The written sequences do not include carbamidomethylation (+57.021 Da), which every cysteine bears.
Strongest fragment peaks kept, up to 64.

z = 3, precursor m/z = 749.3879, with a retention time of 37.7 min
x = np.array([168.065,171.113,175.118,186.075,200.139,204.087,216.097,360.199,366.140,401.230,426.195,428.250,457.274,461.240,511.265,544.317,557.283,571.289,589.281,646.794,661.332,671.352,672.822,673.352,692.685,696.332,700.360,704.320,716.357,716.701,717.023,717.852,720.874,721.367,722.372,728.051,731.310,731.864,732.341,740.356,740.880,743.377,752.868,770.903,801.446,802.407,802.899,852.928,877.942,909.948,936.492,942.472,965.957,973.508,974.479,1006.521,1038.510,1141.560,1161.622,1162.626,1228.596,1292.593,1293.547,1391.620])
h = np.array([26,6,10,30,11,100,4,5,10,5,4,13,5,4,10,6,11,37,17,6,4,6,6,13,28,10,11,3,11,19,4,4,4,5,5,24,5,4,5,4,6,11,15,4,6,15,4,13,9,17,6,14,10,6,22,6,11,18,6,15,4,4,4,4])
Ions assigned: none
Peptide matches: not identified
Observed mass: 2245.142 Da

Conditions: Digestion was done with trypsin.